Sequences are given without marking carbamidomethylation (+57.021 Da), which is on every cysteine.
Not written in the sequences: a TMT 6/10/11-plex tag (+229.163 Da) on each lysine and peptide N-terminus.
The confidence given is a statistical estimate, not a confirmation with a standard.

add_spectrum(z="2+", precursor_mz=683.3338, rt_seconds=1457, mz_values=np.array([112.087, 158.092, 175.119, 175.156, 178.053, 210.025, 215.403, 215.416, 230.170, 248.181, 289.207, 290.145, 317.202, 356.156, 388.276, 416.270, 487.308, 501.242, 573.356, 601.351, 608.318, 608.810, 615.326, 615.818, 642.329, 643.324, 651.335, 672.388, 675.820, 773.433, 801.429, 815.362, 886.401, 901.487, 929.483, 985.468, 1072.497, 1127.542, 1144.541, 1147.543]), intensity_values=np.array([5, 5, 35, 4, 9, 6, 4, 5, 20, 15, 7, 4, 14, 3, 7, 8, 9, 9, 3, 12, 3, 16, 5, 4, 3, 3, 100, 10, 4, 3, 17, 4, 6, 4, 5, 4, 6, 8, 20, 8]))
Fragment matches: {"175.119": "y_1 +R", "290.145": "y_2 +D", "317.202": "b_1 +S", "416.270": "b_2 +V", "487.308": "b_3 +A", "601.351": "b_4 +N", "672.388": "b_5 +A", "801.429": "b_6 +E", "929.483": "b_7 +Q", "158.092": "y_1-NH3", "501.242": "y_4-CH4SO", "815.362": "y_7-CH4SO", "886.401": "y_8-CH4SO", "985.468": "y_9-CH4SO", "289.207": "a_1", "388.276": "a_2", "573.356": "a_4", "773.433": "a_6", "651.335": "precursor-CH4SO 2+", "112.087": "immonium R-NH3", "230.170": "cleaved tag"}
Suggested sequence: SVANAEQM(+15.99)DR
P(correct): 99%
Could also be: nothing close
Mods: oxidation on M8
Precursor error: -2.0 ppm
Intensity explained: 69%
Backbone bonds with an ion: 9 of 9
Neutral mass: 1364.653 Da

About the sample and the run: Enzymatic digestion was performed using trypsin.